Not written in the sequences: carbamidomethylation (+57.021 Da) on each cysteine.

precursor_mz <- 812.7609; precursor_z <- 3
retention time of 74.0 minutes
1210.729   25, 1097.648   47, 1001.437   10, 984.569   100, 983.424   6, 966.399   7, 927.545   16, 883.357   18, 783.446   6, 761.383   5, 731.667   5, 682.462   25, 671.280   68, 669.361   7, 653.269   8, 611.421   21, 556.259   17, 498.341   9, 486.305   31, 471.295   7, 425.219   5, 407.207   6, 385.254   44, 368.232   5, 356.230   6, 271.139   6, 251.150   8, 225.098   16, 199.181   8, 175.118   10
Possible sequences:
#1 HSSLMDPDTK[GG]LIGNMALLPLR (99%)
Calculated monoisotopic mass: 2435.2665 Da | Precursor error: -2.3 ppm | Backbone bonds with an ion: 14 of 20 | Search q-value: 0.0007 | Peptide ends: one end was not made by the enzyme | Residues whose order the peaks leave open: H1-S2, S3-L4, P7-D8, T9-K10, N14-M15, P19-L20
Fragment annotation: 175.118: y1, 225.098: b2, 356.230: K[GG]L internal, 368.232: y3-NH3, 385.254: y3, 407.207: b4-H2O, 425.219: b4, 498.341: y4, 556.259: b5, 611.421: y5, 653.269: b6-H2O, 669.361: PDTK[GG]L internal, 671.280: b6, 682.462: y6, 883.357: b8, 927.545: y8, 966.399: b9-H2O, 984.569: y9, 1097.648: y10, 1210.729: y11

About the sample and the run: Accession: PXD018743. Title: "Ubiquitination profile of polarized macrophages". Sampled organism(s): Mus musculus. Sample details: material: macrophages; treatment: lipopolysaccharide; extract: K-ε-GG ubiquitin remnant peptide enrichment. Proteins were proteolysed with trypsin. For these measurements the instrument was Q Exactive and fragmentation was done by HCD.